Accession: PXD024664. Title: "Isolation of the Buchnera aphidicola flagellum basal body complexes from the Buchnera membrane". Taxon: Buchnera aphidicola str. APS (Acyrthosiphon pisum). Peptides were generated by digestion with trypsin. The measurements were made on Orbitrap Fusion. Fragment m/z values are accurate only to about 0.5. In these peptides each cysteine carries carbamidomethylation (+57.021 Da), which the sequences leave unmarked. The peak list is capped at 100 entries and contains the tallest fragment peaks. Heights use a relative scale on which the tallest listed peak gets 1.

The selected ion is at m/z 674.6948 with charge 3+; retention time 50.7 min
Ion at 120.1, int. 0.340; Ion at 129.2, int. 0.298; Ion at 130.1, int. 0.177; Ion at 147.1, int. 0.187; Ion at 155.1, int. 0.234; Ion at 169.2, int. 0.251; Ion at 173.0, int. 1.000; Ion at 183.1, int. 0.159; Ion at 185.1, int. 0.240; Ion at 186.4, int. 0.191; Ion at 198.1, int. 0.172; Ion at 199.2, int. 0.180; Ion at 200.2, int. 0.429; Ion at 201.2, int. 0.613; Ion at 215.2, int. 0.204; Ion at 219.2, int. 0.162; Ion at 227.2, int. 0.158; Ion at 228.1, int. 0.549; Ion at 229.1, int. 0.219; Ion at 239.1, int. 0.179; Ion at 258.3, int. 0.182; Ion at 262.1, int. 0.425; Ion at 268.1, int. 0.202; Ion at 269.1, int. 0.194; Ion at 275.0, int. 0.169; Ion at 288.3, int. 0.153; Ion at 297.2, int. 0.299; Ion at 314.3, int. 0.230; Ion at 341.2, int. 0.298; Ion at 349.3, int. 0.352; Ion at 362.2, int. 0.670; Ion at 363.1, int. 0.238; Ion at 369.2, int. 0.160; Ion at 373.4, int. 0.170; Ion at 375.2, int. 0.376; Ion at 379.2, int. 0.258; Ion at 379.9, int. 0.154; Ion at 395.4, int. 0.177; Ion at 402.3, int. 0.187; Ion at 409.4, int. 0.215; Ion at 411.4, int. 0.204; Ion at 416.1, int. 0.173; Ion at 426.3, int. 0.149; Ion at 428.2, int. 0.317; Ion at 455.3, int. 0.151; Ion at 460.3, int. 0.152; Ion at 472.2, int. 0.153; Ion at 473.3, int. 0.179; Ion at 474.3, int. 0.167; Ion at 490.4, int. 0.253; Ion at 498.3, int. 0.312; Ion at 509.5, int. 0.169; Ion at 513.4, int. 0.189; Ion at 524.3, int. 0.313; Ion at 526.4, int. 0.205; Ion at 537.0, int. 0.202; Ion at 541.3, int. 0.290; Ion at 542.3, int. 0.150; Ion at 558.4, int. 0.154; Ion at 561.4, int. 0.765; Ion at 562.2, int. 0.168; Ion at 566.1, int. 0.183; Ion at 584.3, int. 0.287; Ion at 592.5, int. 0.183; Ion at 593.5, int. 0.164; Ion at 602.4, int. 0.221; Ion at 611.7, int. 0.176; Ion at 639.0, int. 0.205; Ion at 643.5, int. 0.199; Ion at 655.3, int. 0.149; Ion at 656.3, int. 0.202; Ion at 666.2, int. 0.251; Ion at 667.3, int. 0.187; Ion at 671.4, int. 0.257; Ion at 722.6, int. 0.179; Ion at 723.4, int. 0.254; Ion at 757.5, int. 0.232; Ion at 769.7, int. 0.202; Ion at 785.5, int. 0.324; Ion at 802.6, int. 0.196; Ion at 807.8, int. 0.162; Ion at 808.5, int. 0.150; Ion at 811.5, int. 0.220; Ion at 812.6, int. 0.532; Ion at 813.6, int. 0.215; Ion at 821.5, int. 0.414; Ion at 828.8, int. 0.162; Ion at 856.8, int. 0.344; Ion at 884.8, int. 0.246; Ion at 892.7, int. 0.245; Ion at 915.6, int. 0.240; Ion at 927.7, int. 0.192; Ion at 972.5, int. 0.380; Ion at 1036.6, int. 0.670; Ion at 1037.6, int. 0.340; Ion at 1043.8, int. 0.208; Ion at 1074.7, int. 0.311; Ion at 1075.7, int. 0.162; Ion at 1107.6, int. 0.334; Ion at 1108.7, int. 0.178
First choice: SLLNIFNIAGSAM(ox)IAQSQK 99%
Monoisotopic mass: 2021.0616 Da
Error: +0.5 ppm
Intensity explained: 35%
Backbone bonds with an ion: 13 of 18
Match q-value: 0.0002
Source protein: Flagellar basal-body rod protein FlgC (flgC, P57420)
Position in protein: 2-20
Order not shown by the fragments: S1-L2, F6-N7, G10-S11, M13-I14, S17-Q18
Marked peaks: 173.0 = a2; 561.4 = y5; 362.2 = y3; 1036.6 = y10; 201.2 = b2; 821.5 = y7; 1037.6 = y10 M+1; 120.1 = F immonium; 1107.6 = y11; 428.2 = b4; 524.3 = b5-17; 129.2 = y1-18; 541.3 = b5; 671.4 = b6-17; 490.4 = y4; 915.6 = b8; 363.1 = y3 M+1; 314.3 = b3; 802.6 = b7; 513.4 = a5 or b10-18^2+; 147.1 = y1; 566.1 = b11^2+; 473.3 = y4-17; 1108.7 = y11 M+1; 562.2 = y5 M+1; 183.1 = b2-18